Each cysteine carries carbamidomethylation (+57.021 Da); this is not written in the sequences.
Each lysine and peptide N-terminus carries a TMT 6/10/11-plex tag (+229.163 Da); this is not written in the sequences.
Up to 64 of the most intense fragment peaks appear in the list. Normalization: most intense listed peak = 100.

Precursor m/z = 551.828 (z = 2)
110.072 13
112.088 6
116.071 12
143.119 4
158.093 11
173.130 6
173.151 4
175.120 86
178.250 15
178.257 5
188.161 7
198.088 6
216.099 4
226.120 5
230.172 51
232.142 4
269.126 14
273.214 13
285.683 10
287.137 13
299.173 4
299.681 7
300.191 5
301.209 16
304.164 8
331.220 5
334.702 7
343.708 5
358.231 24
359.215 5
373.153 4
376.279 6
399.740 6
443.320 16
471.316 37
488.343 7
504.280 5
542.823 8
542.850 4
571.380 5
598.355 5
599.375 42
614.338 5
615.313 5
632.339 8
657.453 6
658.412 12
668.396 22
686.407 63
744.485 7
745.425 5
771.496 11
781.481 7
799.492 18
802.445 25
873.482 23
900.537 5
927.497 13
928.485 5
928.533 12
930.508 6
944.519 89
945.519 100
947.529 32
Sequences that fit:
* AGIQSIER (prob. 0.99)
Modifications: only the fixed ones
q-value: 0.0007
Protein: Polar amino acid ABC transporter, inner membrane subunit (Dhaf_4549, B8FWQ2)
Location: 110-117
Taxon: Desulfitobacterium hafniense
Stretches of unproven order: none
Annotation: {"112.088": "imm R-NH3", "158.093": "y1-NH3", "175.120": "y1", "198.088": "int(QS-H2O)", "216.099": "int(QS)", "230.172": "whole tag", "273.214": "a1", "287.137": "y2-NH3", "299.173": "int(GIQ)", "301.209": "b1", "304.164": "y2", "358.231": "b2", "443.320": "a3", "471.316": "b3", "504.280": "y4", "542.823": "parent-H2O++", "571.380": "a4", "599.375": "b4", "615.313": "y5-NH3", "632.339": "y5", "658.412": "a5", "668.396": "b5-H2O", "686.407": "b5", "745.425": "y6", "771.496": "a6", "781.481": "b6-H2O", "799.492": "b6", "802.445": "y7", "900.537": "a7", "928.533": "b7"}

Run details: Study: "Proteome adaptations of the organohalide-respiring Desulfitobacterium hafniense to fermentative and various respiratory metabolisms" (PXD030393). The specimen is from Desulfitobacterium hafniense DCB-2. Recorded for this sample: strain: DCB-2; material: cells; extract: OFF-Gel peptide fraction; fraction: 08. The proteins underwent trypsin digestion. Instrument: Orbitrap Fusion Lumos; fragmentation: HCD.